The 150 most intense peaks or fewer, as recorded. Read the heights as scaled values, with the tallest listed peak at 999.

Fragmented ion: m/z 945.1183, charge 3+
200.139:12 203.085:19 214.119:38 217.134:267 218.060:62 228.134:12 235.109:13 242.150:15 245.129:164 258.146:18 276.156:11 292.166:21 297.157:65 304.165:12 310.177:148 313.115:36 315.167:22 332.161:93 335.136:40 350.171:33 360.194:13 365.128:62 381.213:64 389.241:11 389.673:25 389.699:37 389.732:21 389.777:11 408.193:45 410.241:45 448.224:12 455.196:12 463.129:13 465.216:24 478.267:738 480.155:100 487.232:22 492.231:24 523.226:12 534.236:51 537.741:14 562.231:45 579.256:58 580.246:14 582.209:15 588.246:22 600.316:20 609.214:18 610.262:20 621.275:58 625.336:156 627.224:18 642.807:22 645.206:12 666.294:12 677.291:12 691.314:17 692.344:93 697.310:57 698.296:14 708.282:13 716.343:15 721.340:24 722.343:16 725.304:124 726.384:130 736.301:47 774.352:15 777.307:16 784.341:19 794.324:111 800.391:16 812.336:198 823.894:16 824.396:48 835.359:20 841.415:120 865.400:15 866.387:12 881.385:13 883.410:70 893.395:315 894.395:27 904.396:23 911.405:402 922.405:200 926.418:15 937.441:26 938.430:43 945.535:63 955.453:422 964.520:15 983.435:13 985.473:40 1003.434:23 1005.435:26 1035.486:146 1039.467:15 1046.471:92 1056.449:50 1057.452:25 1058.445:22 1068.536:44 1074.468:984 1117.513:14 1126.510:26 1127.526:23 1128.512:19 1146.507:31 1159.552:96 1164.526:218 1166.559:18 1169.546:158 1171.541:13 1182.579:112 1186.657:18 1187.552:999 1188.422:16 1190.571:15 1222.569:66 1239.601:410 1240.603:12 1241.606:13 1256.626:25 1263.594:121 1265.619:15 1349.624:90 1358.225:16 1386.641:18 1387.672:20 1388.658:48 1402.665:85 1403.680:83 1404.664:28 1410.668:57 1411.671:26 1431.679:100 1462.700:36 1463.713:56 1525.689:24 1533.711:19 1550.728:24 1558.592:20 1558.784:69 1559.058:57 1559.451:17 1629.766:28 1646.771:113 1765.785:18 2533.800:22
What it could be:
  AMANAEHSVYLPFYGNINDTFPAYK (confidence 0.99)
Elemental formula: C131H185N31O38S
Calculated monoisotopic mass: 2832.3218 Da
Precursor mass error: +4.0 ppm
Share of listed intensity explained: 70%
Backbone bonds with an ion: 19 of 24
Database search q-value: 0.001
Protein: Dipeptidase (TPHV1_60001, A0A0B7GWY2)
Position in protein: 54-78
Measured neutral mass: 2832.333 Da
Termini: one end was not made by the enzyme
Residues whose order the peaks leave open: A1-M2, A3-E6, Y24-K25
Ion assignments: 200.14 internal-NI-CO; 203.09 b2; 217.13 internal-PF-CO; 228.13 internal-NI; 235.11 internal-AY; 245.13 internal-PF; 292.17 y2-H2O; 310.18 y2; 332.16 internal-PAY; 335.14 internal-YGN; 350.17 internal-SVY; 381.21 y3; 408.19 internal-PFY; 465.22 internal-PFYG; 478.27 y4; 487.23 internal-HSVY; 537.74 b10 2+; 579.26 internal-PFYGN; 588.25 b6; 625.34 y5; 642.81 b12 2+; 692.34 internal-PFYGNI; 697.31 a7; 708.28 b7-NH3; 716.34 b13 2+; 725.30 b7; 726.38 y6; 784.34 a8; 794.32 b8-H2O; 812.34 b8; 823.89 y14 2+; 841.42 y7; 883.41 b16 2+; 893.40 b9-H2O; 894.40 b9-H2O isotope; 911.41 b9; 937.44 y8-H2O; 938.43 y8-NH3; 955.45 y8; 1046.47 a10; 1056.45 b10-H2O; 1057.45 b10-H2O isotope; 1068.54 y9; 1074.47 b10; 1159.55 a11; 1169.55 b11-H2O; 1182.58 y10; 1187.55 b11; 1222.57 y11-NH3; 1239.60 y11; 1240.60 y11 isotope; 1241.61 y11 2nd isotope; 1402.67 y12; 1403.68 a13; 1431.68 b13; 1629.77 y14-NH3

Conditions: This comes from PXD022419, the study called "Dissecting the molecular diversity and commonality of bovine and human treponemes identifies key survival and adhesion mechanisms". The sample: organism: Treponema phagedenis; material: cell pellet. The sample was digested using trypsin. MS instrument: Q Exactive.